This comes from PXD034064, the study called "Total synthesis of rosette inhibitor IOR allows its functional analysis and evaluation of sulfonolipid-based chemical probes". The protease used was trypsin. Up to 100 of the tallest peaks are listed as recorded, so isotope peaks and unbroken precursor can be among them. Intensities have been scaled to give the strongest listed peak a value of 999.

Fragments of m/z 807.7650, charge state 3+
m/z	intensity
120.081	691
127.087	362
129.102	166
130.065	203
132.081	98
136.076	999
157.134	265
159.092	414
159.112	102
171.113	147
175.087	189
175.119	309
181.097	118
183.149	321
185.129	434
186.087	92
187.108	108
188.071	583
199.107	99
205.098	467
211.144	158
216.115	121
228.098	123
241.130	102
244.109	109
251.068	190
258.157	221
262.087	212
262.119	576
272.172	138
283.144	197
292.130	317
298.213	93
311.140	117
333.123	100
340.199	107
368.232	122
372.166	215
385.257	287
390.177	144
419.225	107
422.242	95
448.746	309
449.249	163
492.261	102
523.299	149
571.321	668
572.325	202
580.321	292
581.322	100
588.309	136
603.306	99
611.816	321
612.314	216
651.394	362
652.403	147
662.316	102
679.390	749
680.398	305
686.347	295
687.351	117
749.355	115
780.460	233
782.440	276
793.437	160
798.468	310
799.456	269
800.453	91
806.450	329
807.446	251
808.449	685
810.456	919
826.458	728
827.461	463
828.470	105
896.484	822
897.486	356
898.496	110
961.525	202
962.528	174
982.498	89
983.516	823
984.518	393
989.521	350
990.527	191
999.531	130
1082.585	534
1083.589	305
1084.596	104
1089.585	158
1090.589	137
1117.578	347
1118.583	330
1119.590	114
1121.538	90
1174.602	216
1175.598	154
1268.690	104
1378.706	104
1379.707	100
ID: LAIEM[+15.9949]VHTAK[+43.0058]SVVSPLDGEPIR
Confidence in the match: high, 85%
Other possibilities: anything else, very low, 15%
Monoisotopic mass: 2420.2733 Da
Precursor mass error: -0.1 ppm
Protein: guanylate cyclase (PTSG_09824, F2UP57)
Location: 533-554
Protein's organism: Salpingoeca rosetta
Observed mass: 2420.273 Da
Labelled peaks: 983.516 = y9, 896.484 = y8, 571.321 = y5, 1082.585 = y10, 185.129 = b2, 984.518 = y9 M+1, 897.486 = y8 M+1, 611.816 = b11-H2O²⁺, 175.119 = y1, 448.746 = y8²⁺, 1083.589 = y10 M+1, 686.347 = y6, 385.257 = y3, 157.134 = a2, 612.314 = b11-H2O²⁺ M+1, 572.325 = y5 M+1, 449.249 = y8²⁺ M+1, 368.232 = y3-NH3, 687.351 = y6 M+1, 898.496 = y8 M+2, 1268.690 = y12, 1084.596 = y10 M+2, 492.261 = y9²⁺, 298.213 = b3, 982.498 = b9